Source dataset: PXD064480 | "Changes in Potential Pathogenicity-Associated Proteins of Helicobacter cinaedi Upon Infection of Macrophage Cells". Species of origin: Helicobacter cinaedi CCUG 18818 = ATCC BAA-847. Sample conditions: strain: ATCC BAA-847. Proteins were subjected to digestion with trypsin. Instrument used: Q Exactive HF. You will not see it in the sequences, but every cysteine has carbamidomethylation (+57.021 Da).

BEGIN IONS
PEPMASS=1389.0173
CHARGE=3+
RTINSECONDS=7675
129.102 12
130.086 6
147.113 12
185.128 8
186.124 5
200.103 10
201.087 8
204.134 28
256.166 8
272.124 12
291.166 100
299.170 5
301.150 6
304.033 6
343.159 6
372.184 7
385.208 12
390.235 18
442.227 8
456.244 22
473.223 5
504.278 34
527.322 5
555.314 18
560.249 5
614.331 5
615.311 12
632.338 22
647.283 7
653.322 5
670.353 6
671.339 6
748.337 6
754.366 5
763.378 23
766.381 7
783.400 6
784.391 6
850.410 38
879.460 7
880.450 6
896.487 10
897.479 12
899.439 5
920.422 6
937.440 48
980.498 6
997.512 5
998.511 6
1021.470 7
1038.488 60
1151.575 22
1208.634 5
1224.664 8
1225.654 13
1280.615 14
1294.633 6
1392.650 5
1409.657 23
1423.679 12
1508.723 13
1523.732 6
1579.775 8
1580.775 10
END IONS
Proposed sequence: ALAEAVNNLTNLTNSQASSLEQTAQAVEEITSSM(ox)QNVSGK
Match confidence: strong, 90%
Monoisotopic mass: 4164.0128 Da
Mass error: +4.1 ppm
Intensity explained: 49%
Bond coverage: 14 of 39
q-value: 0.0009
Precursor neutral mass: 4164.030 Da
Order not fixed by the main ion series: A1-L2, T10-L12, T13-M34
Peak labels: 129.102 y1-H2O, 130.086 y1-NH3, 147.113 y1, 185.128 b2, 186.124 y2-H2O, 200.103 internal QA, 201.087 internal AE, 204.134 y2, 256.166 b3, 272.124 internal AEA, 291.166 y3, 299.170 internal QAV, 301.150 internal QTA, 385.208 b4, 390.235 y4, 456.244 b5, 473.223 internal EEIT, 504.278 y5, 527.322 a6, 555.314 b6, 614.331 y6-H2O, 615.311 y6-NH3, 632.338 y6, 766.381 b8-NH3, 783.400 b8, 879.460 b9-NH3, 896.487 b9, 980.498 b10-NH3, 1224.664 b12